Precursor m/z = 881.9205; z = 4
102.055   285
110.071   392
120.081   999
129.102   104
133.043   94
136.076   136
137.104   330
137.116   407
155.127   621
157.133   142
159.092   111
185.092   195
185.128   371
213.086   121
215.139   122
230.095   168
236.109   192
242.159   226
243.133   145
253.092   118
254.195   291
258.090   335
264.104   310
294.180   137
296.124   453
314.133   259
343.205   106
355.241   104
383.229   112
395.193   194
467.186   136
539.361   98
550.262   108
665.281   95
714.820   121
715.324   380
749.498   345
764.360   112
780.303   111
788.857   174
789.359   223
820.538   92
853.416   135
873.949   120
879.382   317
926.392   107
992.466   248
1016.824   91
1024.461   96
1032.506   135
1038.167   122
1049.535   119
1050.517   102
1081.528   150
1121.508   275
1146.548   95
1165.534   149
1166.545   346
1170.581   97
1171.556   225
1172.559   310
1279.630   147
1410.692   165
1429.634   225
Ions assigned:
155.13 → y1 +K[Label:13C(6)15N(2)]
254.20 → y2 +V
539.36 → y5 +TAL
749.50 → y7 +PL
820.54 → y8 +A
1081.53 → y18²⁺
764.36 → y19³⁺ +E
1038.17 → y26³⁺
213.09 → b2 +DP
314.13 → b3 +T
550.26 → b5 +VH
665.28 → b6 +D
780.30 → b7 +D
879.38 → b8 +V
992.47 → b9 +L
1121.51 → b10 +E
137.12 → y1-H2O
296.12 → b3-H2O
395.19 → b4-H2O
185.09 → a2
383.23 → APLT internal
467.19 → VHDD internal
102.06 → immonium E
110.07 → immonium H
133.04 → immonium C(cam)
Likeliest peptide: DPTVHDDVLELEMDELNR[Label:13C(6)15N(4)]HEC[Carbamidomethyl]M[Oxidation]APLTALVK[Label:13C(6)15N(2)]
Confidence in the match: 60%
Other possibilities: DPTVHDDVLELEM[Oxidation]DELNR[Label:13C(6)15N(4)]HEC[Carbamidomethyl]MAPLTALVK[Label:13C(6)15N(2)] (30%)
Measured neutral mass: 3523.653 Da

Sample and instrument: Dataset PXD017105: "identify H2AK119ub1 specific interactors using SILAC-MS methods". Sample from Homo sapiens. Proteins were cut into peptides with trypsin. Fragmentation: HCD; instrument: Q Exactive.